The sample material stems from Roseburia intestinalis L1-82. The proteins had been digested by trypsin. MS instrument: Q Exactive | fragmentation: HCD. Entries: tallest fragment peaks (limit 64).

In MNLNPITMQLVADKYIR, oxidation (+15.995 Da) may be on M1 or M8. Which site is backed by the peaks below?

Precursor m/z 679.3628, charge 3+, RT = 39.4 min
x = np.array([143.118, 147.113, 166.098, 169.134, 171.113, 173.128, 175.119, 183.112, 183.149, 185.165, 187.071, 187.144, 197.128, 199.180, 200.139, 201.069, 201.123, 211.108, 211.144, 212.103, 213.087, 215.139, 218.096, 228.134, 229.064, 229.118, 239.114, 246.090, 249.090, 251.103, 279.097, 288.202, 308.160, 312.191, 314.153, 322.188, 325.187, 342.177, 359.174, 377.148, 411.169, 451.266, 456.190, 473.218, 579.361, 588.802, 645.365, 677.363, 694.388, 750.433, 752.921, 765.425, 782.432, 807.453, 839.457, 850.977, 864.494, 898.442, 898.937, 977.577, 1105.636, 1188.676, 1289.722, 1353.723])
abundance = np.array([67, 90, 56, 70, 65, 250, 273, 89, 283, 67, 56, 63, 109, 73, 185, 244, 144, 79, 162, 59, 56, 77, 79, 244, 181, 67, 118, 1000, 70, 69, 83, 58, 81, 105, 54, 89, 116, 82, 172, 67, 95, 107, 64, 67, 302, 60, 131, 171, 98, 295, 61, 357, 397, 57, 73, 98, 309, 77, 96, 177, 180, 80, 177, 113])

The position is M8, as in MNLNPITM(+15.99)QLVADKYIR. When tested against b2+ at 246.090, b3+ at 359.174 and y13++ at 782.432, the placement at M8 holds and the placement at M1 does not.

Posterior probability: 0.99
Marked peaks: 175.119 y1+ | 288.202 y2+ | 451.266 y3+ | 579.361 y4+ | 694.388 y5+ | 765.425 y6+ | 864.494 y7+ | 977.577 y8+ | 1105.636 y9+ | 1353.723 y11+ | 677.363 y11++ | 782.432 y13++ | 839.457 y14++ | 246.090 b2+ | 359.174 b3+ | 473.218 b4+ | 1188.676 y10-CH4SO+ | 1289.722 y11-CH4SO+ | 645.365 y11-CH4SO++ | 750.433 y13-CH4SO++ | 807.453 y14-CH4SO++ | 229.064 b2-NH3+ | 456.190 b4-NH3+ | 218.096 a2+ | 143.118 internal VA-CO | 171.113 internal VA | 183.149 internal PI-CO | 187.071 internal AD | 187.144 internal IT-CO | 197.128 internal IT-H2O | 200.139 internal NL-CO | 211.144 internal PI | 212.103 internal NP | 215.139 internal IT | 228.134 internal NL | 249.090 internal TM(+15.99) | 312.191 internal PIT | 325.187 internal LNP | 342.177 internal NLN | 377.148 internal TM(+15.99)Q